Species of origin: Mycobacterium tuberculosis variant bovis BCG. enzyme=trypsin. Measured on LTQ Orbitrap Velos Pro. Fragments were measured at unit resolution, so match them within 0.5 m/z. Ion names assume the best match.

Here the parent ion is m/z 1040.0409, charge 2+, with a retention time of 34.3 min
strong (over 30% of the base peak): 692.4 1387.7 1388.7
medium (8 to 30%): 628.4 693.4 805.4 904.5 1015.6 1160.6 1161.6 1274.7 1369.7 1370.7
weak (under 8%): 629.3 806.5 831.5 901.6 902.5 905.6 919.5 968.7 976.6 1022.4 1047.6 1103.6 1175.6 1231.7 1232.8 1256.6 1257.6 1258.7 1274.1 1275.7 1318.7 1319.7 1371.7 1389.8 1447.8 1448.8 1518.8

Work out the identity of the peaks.
692.4 y6, 805.4 y7, 904.5 y8, 1103.6 y10, 1160.6 y11, 1231.7 y12, 1318.7 y13, 1447.8 y14, 1518.8 y15, 919.5 b9, 976.6 b10, 1047.6 b11, 1175.6 b12, 1274.7 b13, 1387.7 b14, 1015.6 y9-NH3, 831.5 b8-NH3, 1256.6 b13-H2O, 1257.6 b13-NH3, 1369.7 b14-H2O, 1370.7 b14-NH3, 693.4 y6+i, 806.5 y7+i, 905.6 y8+i, 1161.6 y11+i, 1232.8 y12+i, 1258.7 b13-NH3+i, 1275.7 b13+i, 1319.7 y13+i, 1371.7 b14-NH3+i, 1388.7 b14+i, 1448.8 y14+i

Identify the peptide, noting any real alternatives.
NYLGLAESAGAQVIPM[Oxidation]TTVK 99%

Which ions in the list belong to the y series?
y6, y7, y8, y10, y11, y12, y13, y14 and y15.